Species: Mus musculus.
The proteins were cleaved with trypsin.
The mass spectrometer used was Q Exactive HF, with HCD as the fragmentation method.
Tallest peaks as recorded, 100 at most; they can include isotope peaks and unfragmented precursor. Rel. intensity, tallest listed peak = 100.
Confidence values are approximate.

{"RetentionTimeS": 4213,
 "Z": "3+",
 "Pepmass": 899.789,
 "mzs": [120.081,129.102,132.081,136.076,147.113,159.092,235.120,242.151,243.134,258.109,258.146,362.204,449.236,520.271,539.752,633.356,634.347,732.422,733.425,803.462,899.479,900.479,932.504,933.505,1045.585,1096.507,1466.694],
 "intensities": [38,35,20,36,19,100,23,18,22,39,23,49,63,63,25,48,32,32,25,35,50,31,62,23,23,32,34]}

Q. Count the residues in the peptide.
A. It contains 24 residues.

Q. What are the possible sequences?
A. HPPAIYSDNTLQEWLEAVLASSQK [almost certain, 99%]

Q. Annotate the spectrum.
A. 129.102: y1-H2O | 136.076: immonium Y | 147.113: y1 | 159.092: immonium W | 235.120: b2 | 242.151: internal LQ | 243.134: internal LE | 258.109: internal QE | 258.146: y2-NH3 | 362.204: y3 | 449.236: y4 | 520.271: y5 | 539.752: b10-H2O²⁺ | 633.356: y6 | 732.422: y7 | 733.425: y7 isotope | 803.462: y8 | 932.504: y9 | 933.505: y9 isotope | 1045.585: y10 | 1096.507: b10 | 1466.694: b13

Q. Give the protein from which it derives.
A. Protein FAM151A (Fam151a, Q8QZW3), residues 119 to 142.

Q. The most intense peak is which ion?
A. The signal at m/z 159.092 is annotated immonium W: the immonium ion of tryptophan.